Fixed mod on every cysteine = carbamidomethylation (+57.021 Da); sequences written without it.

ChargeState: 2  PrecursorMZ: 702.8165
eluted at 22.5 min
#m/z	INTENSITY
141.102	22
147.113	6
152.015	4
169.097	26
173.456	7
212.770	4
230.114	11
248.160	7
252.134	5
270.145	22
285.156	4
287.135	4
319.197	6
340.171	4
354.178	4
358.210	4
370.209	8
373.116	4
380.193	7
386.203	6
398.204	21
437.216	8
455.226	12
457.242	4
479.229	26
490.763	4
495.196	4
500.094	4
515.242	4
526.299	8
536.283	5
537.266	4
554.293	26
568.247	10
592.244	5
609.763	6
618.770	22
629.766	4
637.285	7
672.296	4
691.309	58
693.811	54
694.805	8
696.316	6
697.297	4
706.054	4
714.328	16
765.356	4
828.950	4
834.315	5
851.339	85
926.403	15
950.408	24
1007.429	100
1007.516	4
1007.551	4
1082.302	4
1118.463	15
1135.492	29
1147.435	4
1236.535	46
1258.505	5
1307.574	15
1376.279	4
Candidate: PATQGVCPDCATK, 0.99
Chemical formula: C56H93N17O21S2
Theoretical neutral mass: 1403.6173 Da
Share of listed intensity explained: 87%
Bonds covered: 11 of 12
Stretches of unproven order: P8-D9
Marked peaks: 141.10 -> a2, 147.11 -> y1, 169.10 -> b2, 230.11 -> internal-TQ, 248.16 -> y2, 252.13 -> b3-H2O, 270.15 -> b3, 285.16 -> internal-QGV, 287.14 -> internal-TQG, 319.20 -> y3, 370.21 -> a4, 373.12 -> internal-CPD, 380.19 -> b4-H2O, 386.20 -> internal-TQGV, 398.20 -> b4, 437.22 -> b5-H2O, 455.23 -> b5, 479.23 -> y4, 526.30 -> a6, 536.28 -> b6-H2O, 537.27 -> b6-NH3, 554.29 -> b6, 568.25 -> y10^2, 609.76 -> y11-H2O^2, 618.77 -> y11^2, 691.31 -> y6, 693.81 -> precursor-H2O^2, 696.32 -> b7-H2O, 697.30 -> b7-NH3, 714.33 -> b7, 834.32 -> y7-NH3, 851.34 -> y7, 926.40 -> b9, 950.41 -> y8, 1007.43 -> y9, 1118.46 -> y10-NH3, 1135.49 -> y10, 1236.54 -> y11, 1307.57 -> y12

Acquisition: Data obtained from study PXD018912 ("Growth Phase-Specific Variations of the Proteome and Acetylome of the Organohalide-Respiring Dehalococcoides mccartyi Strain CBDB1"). The biological material was derived from Dehalococcoides mccartyi CBDB1. Sample conditions: strain: CBDB1; material: cells; medium: carbonate-buffered synthetic medium with acetate, hydrogen and 1,2,3-trichlorobenzene. Enzyme used for proteolysis: trypsin.